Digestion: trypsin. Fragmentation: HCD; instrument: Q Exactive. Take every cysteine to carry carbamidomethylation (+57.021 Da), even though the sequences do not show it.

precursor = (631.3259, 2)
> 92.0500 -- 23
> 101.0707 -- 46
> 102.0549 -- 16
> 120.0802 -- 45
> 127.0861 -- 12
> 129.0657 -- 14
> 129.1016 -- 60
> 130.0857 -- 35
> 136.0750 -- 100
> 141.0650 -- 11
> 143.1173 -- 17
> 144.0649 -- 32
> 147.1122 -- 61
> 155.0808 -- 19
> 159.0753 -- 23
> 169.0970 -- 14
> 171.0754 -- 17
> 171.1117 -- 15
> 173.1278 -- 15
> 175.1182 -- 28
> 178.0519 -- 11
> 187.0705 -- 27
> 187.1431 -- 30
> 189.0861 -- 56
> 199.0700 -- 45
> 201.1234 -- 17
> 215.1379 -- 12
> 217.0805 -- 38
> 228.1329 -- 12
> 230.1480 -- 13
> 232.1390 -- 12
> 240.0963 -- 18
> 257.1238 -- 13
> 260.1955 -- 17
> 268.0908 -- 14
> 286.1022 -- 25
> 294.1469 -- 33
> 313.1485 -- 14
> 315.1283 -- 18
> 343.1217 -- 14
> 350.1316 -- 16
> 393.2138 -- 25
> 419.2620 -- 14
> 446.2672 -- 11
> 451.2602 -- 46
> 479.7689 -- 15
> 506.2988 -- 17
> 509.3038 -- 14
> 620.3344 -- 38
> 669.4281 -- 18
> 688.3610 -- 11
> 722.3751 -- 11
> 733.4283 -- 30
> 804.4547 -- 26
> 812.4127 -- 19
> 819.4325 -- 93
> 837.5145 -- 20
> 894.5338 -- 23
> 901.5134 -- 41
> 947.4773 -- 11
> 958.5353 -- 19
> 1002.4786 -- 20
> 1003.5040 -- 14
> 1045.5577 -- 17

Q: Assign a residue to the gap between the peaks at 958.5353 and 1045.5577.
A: The peaks are 87.0224 apart, matching serine (S) with residue mass 87.0320.

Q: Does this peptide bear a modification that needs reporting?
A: Yes. To be listed: oxidation on M11.

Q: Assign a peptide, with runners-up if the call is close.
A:
* DTSGPALNIVM(ox)K (99%)

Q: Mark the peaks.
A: 147.1122 [y1], 129.1016 [y1-H2O], 189.0861 [a2], 451.2602 [y8(2+)], 199.0700 [b2-H2O], 901.5134 [y8], 217.0805 [b2], 620.3344 [y5], 130.0857 [y1-NH3], 294.1469 [y2], 733.4283 [y6], 804.4547 [y7], 393.2138 [y3], 286.1022 [b3-H2O], 894.5338 [y9-CH4SO], 837.5145 [y8-CH4SO], 958.5353 [y9], 669.4281 [y6-CH4SO], 1045.5577 [y10], 506.2988 [y4], 479.7689 [y9(2+)], 509.3038 [int(PALNI)], 419.2620 [y8-CH4SO(2+)], 313.1485 [int(SGPA)], 343.1217 [b4-H2O], 230.1480 [y2-CH4SO]

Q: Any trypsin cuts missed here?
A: None.

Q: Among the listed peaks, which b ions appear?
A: b2.